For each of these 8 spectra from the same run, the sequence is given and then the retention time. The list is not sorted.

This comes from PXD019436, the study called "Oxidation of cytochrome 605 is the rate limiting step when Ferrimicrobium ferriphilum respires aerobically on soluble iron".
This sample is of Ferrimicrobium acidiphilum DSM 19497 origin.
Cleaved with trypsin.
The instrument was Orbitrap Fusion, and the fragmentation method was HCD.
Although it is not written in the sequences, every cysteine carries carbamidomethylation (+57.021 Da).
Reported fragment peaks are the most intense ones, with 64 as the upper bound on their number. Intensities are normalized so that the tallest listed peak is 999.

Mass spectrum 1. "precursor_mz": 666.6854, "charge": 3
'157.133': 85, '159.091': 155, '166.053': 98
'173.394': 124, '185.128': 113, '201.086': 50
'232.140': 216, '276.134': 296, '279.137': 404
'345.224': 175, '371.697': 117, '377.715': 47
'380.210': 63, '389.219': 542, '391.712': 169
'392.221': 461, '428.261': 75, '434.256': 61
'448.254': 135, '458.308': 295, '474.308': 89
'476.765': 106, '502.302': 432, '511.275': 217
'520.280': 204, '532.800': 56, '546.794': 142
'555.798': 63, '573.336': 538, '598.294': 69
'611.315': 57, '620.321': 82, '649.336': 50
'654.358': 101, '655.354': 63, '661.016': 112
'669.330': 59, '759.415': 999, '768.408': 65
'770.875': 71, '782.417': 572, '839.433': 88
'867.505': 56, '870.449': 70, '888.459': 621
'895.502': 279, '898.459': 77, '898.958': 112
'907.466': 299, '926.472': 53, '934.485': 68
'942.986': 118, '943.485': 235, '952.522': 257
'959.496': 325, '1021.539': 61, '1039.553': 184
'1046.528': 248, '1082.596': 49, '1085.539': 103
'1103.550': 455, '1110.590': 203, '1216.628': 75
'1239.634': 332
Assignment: LASRPEQLGSAEWDLIGR - 0.99
Interpreted peaks: [(157.133, "a2"), (159.091, "imm(W)"), (185.128, "b2"), (201.086, "internal AE"), (232.140, "y2"), (345.224, "y3"), (371.697, "y6-NH3++"), (380.210, "y6++"), (391.712, "b7++"), (428.261, "b4"), (448.254, "b8++"), (458.308, "y4"), (476.765, "b9++"), (511.275, "b10-H2O++"), (520.280, "b10++"), (546.794, "b11-H2O++"), (555.798, "b11++"), (573.336, "y5"), (611.315, "b12-H2O++"), (620.321, "b12++"), (654.358, "b6"), (661.016, "p-NH3+++"), (759.415, "y6"), (770.875, "b14++"), (782.417, "b7"), (867.505, "a8"), (870.449, "y7-H2O"), (888.459, "y7"), (895.502, "b8"), (898.459, "y16-H2O++"), (898.958, "y16-NH3++"), (907.466, "y16++"), (942.986, "y17++"), (943.485, "y17++ iso1"), (952.522, "b9"), (959.496, "y8"), (1021.539, "b10-H2O"), (1039.553, "b10"), (1046.528, "y9"), (1082.596, "a11"), (1085.539, "y10-H2O"), (1103.550, "y10"), (1110.590, "b11"), (1216.628, "y11"), (1239.634, "b12")]
RT (min): 33.2

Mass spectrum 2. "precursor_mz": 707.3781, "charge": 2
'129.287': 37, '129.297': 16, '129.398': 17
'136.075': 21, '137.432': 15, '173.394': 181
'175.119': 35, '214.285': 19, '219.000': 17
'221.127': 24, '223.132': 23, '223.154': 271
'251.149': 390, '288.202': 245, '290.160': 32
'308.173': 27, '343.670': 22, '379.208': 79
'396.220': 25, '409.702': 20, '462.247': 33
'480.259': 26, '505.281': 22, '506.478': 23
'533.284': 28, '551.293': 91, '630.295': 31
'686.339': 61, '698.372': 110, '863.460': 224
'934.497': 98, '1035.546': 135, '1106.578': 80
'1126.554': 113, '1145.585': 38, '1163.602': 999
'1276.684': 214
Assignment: HLGATAPSLYDLR - 0.99
Interpreted peaks: [(136.075, "imm(Y)"), (175.119, "y1"), (223.154, "a2"), (251.149, "b2"), (288.202, "y2"), (290.160, "b3-H2O"), (308.173, "b3"), (379.208, "b4"), (462.247, "b5-H2O"), (480.259, "b5"), (533.284, "b6-H2O"), (551.293, "b6"), (698.372, "p-H2O++"), (863.460, "y7"), (934.497, "y8"), (1035.546, "y9"), (1106.578, "y10"), (1126.554, "b11"), (1145.585, "y11-H2O"), (1163.602, "y11"), (1276.684, "y12")]
RT (min): 28.5

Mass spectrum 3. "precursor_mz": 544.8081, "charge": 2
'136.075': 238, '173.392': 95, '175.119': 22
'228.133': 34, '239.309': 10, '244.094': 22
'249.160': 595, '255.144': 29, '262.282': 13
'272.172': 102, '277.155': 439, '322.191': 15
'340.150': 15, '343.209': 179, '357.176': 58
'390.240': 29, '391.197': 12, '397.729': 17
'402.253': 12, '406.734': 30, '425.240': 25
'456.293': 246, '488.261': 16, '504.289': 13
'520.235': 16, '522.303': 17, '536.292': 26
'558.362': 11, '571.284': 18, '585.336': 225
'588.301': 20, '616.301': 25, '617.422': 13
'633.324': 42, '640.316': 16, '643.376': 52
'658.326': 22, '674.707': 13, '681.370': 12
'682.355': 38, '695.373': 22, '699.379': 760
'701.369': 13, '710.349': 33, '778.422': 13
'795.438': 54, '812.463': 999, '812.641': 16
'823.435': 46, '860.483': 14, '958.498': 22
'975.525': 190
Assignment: LYINEIAPR - 0.99
Interpreted peaks: [(136.075, "imm(Y)"), (175.119, "y1"), (228.133, "internal IN"), (244.094, "internal NE"), (249.160, "a2"), (255.144, "y2-NH3"), (272.172, "y2"), (277.155, "b2"), (343.209, "y3"), (357.176, "internal INE"), (390.240, "b3"), (391.197, "internal YIN"), (397.729, "y7-H2O++"), (406.734, "y7++"), (456.293, "y4"), (488.261, "y8++"), (536.292, "p-NH3++"), (585.336, "y5"), (616.301, "b5-NH3"), (633.324, "b5"), (681.370, "y6-H2O"), (682.355, "y6-NH3"), (699.379, "y6"), (795.438, "y7-NH3"), (812.463, "y7"), (958.498, "y8-NH3"), (975.525, "y8")]
RT (min): 29.5

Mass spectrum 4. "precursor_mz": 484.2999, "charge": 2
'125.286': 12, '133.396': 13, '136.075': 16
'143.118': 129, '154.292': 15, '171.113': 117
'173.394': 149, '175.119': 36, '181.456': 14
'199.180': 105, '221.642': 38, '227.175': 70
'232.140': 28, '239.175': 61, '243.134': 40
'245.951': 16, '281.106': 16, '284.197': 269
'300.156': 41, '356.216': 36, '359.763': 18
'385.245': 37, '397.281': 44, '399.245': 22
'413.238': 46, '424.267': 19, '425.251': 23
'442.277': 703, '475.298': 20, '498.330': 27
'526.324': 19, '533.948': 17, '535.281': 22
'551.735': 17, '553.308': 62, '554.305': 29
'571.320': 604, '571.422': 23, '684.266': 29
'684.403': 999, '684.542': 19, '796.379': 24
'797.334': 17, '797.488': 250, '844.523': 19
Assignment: GLILEPIGR - 0.99
Interpreted peaks: [(143.118, "a2"), (171.113, "b2"), (175.119, "y1"), (199.180, "internal LI-CO"), (221.642, "y4++"), (227.175, "internal LI"), (232.140, "y2"), (243.134, "internal LE"), (284.197, "b3"), (356.216, "internal ILE"), (397.281, "b4"), (399.245, "y7++"), (424.267, "y4-H2O"), (425.251, "y4-NH3"), (442.277, "y4"), (475.298, "p-H2O++"), (498.330, "a5"), (526.324, "b5"), (553.308, "y5-H2O"), (571.320, "y5"), (684.403, "y6"), (797.488, "y7")]
RT (min): 31.9

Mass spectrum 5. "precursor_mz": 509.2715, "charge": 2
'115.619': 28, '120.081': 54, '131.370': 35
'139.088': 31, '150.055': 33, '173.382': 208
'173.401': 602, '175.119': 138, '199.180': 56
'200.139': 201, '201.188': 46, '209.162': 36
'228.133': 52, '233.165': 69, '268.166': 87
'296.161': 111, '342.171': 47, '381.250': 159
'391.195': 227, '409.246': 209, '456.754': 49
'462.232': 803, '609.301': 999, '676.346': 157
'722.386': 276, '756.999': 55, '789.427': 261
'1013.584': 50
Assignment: [-17.0265]-QAILFATDR - 0.99
Interpreted peaks: [(120.081, "imm(F)"), (175.119, "y1"), (268.166, "a3"), (296.161, "b3"), (381.250, "a4"), (391.195, "y3"), (409.246, "b4"), (462.232, "y4"), (609.301, "y5"), (722.386, "y6")]
RT (min): 39.6

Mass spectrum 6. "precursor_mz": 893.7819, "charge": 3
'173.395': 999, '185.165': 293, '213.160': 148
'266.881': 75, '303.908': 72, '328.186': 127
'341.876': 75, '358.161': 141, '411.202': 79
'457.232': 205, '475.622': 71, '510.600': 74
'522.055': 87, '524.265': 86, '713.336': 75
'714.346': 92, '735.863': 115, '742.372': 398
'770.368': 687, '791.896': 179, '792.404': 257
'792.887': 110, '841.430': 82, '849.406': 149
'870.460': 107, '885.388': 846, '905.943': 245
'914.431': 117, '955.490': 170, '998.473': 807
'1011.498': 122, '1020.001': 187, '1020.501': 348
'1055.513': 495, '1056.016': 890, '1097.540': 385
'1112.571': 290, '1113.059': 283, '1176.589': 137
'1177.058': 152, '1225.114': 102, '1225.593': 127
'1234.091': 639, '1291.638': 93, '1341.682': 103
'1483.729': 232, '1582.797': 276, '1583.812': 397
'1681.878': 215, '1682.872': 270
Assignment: VLDELAEVLDRDDVVIDGGNGFYR - 0.99
Interpreted peaks: [(185.165, "a2"), (213.160, "b2"), (328.186, "b3"), (358.161, "internal LDE"), (457.232, "b4"), (524.265, "y4-H2O"), (713.336, "y6"), (742.372, "b13++"), (770.368, "y7"), (791.896, "b14++"), (792.404, "b14++ iso1"), (841.430, "b15++"), (849.406, "y15++"), (885.388, "y8"), (905.943, "y16++"), (955.490, "b17++"), (998.473, "y9"), (1011.498, "y18-NH3++"), (1020.001, "y18++"), (1020.501, "y18++ iso1"), (1055.513, "y19++"), (1056.016, "y19++ iso1"), (1097.540, "y10"), (1176.589, "y21++"), (1225.593, "y22-NH3++"), (1234.091, "y22++"), (1483.729, "b13"), (1582.797, "b14"), (1583.812, "b14 iso1"), (1681.878, "b15"), (1682.872, "b15 iso1")]
RT (min): 43.2

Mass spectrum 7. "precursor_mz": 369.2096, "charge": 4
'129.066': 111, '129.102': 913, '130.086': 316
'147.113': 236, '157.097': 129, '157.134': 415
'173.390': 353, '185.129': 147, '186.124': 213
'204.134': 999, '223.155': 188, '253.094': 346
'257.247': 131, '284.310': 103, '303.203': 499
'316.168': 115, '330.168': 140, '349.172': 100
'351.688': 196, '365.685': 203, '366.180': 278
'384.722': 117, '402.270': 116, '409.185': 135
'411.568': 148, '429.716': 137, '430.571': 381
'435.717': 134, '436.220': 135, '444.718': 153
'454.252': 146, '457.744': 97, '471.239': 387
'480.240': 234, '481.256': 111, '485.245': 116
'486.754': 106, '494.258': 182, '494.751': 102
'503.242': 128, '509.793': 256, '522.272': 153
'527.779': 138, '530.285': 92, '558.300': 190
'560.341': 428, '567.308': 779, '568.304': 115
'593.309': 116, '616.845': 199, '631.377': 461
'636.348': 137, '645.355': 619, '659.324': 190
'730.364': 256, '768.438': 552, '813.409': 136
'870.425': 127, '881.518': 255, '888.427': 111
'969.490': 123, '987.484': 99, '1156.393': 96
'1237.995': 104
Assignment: LAGVDHIHAGTVVGK - 0.99
Interpreted peaks: [(129.066, "internal AG"), (129.102, "y1-H2O"), (130.086, "y1-NH3"), (147.113, "y1"), (157.097, "internal GV"), (157.134, "a2"), (185.129, "b2"), (186.124, "y2-H2O"), (204.134, "y2"), (253.094, "internal DH"), (303.203, "y3"), (366.180, "internal DHI"), (384.722, "y8++"), (402.270, "y4"), (409.185, "internal GVDH"), (411.568, "y12+++"), (430.571, "y13+++"), (454.252, "y14+++"), (457.744, "b9++"), (509.793, "y10++"), (527.779, "b11-H2O++"), (558.300, "y11-H2O++"), (560.341, "y6"), (567.308, "y11++"), (593.309, "b6"), (616.845, "y12++"), (631.377, "y7"), (636.348, "y13-H2O++"), (645.355, "y13++"), (768.438, "y8"), (881.518, "y9")]
RT (min): 21.8

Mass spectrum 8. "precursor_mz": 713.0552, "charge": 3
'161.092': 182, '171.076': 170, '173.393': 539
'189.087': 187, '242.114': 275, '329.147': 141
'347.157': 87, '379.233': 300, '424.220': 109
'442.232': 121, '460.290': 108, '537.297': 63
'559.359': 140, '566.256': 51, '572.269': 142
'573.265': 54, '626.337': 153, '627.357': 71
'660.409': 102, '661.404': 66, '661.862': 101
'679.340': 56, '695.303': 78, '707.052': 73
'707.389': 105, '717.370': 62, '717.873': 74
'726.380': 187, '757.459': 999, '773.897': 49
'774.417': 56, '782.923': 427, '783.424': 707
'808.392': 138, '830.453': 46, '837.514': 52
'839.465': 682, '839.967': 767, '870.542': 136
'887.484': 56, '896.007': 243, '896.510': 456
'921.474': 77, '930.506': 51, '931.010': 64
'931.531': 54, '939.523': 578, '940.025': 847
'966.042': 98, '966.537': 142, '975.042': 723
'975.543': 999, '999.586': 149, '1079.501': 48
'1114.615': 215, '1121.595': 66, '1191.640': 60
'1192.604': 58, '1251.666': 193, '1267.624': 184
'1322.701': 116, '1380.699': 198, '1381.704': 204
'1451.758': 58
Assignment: STASLILEAHDELPTVTLAR - 0.99
Interpreted peaks: [(161.092, "a2"), (171.076, "b2-H2O"), (189.087, "b2"), (242.114, "b3-H2O"), (329.147, "b4-H2O"), (347.157, "b4"), (379.233, "y7++"), (442.232, "b5-H2O"), (460.290, "y4"), (559.359, "y5"), (626.337, "y11++"), (660.409, "y6"), (661.862, "y12++"), (707.052, "p-H2O+++"), (707.389, "p-NH3+++"), (717.370, "y13-H2O++"), (717.873, "y13-NH3++"), (726.380, "y13++"), (757.459, "y7"), (774.417, "y14-NH3++"), (782.923, "y14++"), (783.424, "y14++ iso1"), (830.453, "y15-H2O++"), (839.465, "y15++"), (839.967, "y15++ iso1"), (870.542, "y8"), (896.007, "y16++"), (896.510, "y16++ iso1"), (931.010, "y17-NH3++"), (939.523, "y17++"), (940.025, "y17++ iso1"), (966.042, "y18-H2O++"), (966.537, "y18-NH3++"), (975.042, "y18++"), (975.543, "y18++ iso1"), (999.586, "y9"), (1114.615, "y10"), (1251.666, "y11"), (1267.624, "b12"), (1322.701, "y12"), (1380.699, "b13"), (1381.704, "b13 iso1"), (1451.758, "y13")]
RT (min): 36.8